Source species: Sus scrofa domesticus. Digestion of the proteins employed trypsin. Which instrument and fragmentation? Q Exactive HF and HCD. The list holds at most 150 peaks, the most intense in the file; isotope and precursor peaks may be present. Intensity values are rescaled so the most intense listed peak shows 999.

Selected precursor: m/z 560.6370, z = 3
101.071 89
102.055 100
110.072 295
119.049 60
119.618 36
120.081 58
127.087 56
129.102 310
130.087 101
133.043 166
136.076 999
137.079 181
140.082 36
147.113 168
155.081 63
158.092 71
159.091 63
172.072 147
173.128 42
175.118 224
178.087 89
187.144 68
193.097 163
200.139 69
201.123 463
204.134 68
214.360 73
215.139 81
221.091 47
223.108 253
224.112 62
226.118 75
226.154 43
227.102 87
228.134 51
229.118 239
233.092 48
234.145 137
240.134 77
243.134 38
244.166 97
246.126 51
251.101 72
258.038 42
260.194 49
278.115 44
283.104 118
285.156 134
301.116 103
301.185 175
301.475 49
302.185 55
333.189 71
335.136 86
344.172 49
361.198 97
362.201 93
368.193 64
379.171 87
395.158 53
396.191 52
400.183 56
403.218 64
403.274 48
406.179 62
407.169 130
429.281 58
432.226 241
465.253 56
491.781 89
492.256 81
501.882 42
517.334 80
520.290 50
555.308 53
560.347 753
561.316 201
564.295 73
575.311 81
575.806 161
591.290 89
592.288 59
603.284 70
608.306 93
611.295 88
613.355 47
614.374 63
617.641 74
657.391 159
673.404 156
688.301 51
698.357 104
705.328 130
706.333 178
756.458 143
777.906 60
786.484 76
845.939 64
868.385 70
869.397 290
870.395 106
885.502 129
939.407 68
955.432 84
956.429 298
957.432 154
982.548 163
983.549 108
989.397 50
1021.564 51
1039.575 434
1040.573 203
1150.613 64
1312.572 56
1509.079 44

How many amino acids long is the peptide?
16 amino acid residues.

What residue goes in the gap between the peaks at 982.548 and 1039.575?
The two peaks differ by 57.027; this matches glycine (G), residue mass 57.021.

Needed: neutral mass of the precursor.
Evaluating 3 × (m/z − 1.00728) gives 1678.889 Da.

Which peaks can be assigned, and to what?
imm Q: 101.071
imm E: 102.055
y_1-H2O: 129.102
y_1-NH3: 130.087
y_1: 147.113
a_2: 201.123
y_2-H2O: 226.154
b_2: 229.118
y_2: 244.166
internal-EGN-H2O: 283.104
internal-GNL: 285.156
internal-EGN: 301.116
y_3: 301.185
y_3 M+1: 302.185
b_4: 400.183
y_4: 429.281
y_9 2+: 491.781
y_10 2+: 520.290
y_11-H2O 2+: 575.311
y_11-NH3 2+: 575.806
y_6: 657.391
y_7: 756.458
y_8: 885.502
y_9: 982.548
y_9 M+1: 983.549
y_10-H2O: 1021.564
y_10: 1039.575
y_10 M+1: 1040.573
y_11-NH3: 1150.613

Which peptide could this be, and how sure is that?
VEGNLQGPEVDLKGPK, 0.99
Probably co-isolated: GYNLLKPMGK, charge 2, m/z 560.81; its peaks: y_2 204.134, b_2 221.091, b_3 335.136, y_4 432.226, y_6 673.404, y_7 786.484